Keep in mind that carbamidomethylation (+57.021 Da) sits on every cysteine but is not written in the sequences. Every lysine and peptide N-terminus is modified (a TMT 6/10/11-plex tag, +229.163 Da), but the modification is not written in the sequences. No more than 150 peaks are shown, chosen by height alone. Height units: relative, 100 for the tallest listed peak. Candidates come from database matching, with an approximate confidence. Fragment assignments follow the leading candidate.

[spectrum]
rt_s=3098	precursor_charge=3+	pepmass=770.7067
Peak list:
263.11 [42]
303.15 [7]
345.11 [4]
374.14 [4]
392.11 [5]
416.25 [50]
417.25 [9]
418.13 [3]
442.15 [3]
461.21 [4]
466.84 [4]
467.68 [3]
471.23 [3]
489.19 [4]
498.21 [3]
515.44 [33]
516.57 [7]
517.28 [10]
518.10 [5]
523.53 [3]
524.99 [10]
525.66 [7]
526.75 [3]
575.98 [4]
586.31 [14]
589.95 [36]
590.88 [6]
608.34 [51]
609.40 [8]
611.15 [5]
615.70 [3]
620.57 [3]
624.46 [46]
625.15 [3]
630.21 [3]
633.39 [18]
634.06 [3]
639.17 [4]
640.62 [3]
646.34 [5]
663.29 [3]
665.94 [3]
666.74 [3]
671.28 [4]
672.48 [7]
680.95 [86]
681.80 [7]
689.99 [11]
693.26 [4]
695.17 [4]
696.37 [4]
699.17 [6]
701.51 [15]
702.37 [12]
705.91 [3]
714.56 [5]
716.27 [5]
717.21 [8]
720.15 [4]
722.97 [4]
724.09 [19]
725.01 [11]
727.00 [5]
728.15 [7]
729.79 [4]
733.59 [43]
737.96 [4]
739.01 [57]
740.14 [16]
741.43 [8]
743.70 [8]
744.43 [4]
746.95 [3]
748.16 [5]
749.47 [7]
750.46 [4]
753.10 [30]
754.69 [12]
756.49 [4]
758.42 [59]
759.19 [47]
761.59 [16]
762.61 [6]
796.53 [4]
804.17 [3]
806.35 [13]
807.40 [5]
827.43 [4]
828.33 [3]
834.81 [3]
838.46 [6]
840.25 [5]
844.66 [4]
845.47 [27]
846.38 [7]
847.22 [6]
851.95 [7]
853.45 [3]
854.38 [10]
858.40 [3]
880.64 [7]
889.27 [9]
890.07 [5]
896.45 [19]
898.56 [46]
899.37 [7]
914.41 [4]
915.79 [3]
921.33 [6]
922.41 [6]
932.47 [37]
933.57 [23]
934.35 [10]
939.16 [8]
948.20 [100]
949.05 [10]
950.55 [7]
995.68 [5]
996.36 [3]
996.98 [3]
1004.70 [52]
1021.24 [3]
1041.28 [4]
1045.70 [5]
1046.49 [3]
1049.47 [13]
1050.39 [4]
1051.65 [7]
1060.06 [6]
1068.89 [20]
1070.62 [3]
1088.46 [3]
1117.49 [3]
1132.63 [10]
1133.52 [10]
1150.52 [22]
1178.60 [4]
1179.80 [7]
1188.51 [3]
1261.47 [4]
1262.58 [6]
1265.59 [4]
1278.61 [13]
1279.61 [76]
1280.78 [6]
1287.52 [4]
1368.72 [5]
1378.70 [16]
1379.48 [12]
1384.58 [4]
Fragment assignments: y2 = 303.15; y3 = 416.25; y4 = 515.44; y5 = 586.31; y6 = 701.51; y7 = 758.42; y8 = 845.47; y9 = 932.47; y11 = 1132.63; y14 2+ = 753.10; y16 2+ = 851.95; b4 = 608.34; b6 = 806.35; b8 = 1049.47; b9 = 1178.60; b9 2+ = 589.95; b10 = 1265.59; b10 2+ = 633.39; b11 = 1378.70; b11 2+ = 689.99; b12 2+ = 733.59; b16 2+ = 898.56; b17 2+ = 948.20; b18 2+ = 1004.70; b19 2+ = 1068.89; y8-H2O = 827.43; b10-H2O 2+ = 624.46; b11-H2O 2+ = 680.95; a9 = 1150.52; y3 isotope = 417.25; y4 isotope = 516.57; b4 isotope = 609.40; b6 isotope = 807.40; y8 isotope = 846.38; y9 isotope = 933.57; b8 isotope = 1050.39
Best candidate: SSGM[Oxidation]PTDQESLSSGDAVLQR
Confidence in the match: firm, 99%
Mods: oxidation on M4
Precursor error: -1.1 ppm
Explained intensity: 53%
Bonds covered: 14 of 19
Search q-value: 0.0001
From protein: A-kinase anchor protein 13 (AKAP13, Q12802)
Position in protein: 429-448
Organism: Homo sapiens
Precursor neutral mass: 2309.098 Da

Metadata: Taxon: Homo sapiens. Sample conditions: fraction: 5. Proteolysis: trypsin. Note that the data were acquired on Orbitrap Fusion Lumos with CID fragmentation. Low-resolution MS/MS; allow 0.5 m/z on fragment masses.